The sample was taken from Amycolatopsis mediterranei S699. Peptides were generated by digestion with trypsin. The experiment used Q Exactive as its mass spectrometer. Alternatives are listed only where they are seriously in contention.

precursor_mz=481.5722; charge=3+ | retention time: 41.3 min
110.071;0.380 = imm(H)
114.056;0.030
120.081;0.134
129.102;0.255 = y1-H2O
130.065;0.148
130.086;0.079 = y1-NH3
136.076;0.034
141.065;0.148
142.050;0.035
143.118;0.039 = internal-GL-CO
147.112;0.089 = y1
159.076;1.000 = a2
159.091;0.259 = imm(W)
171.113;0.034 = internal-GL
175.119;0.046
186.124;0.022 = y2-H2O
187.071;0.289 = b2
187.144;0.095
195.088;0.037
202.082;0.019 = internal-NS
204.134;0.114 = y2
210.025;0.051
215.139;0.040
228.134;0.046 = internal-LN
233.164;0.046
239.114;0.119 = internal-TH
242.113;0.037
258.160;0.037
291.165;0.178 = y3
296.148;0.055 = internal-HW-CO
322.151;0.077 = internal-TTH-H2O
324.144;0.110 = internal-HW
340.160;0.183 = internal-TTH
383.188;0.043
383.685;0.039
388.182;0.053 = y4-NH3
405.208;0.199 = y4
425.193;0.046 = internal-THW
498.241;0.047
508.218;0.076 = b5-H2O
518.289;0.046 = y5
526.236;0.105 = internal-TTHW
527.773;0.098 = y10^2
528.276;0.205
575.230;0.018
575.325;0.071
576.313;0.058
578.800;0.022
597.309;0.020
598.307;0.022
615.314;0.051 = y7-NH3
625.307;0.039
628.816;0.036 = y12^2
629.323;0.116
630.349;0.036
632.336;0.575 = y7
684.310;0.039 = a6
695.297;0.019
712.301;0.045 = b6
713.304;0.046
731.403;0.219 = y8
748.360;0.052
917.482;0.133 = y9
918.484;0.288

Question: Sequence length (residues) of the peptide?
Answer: It has 14 residues.

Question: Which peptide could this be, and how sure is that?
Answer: DATTHWVGGLNSGK
Probability: 0.99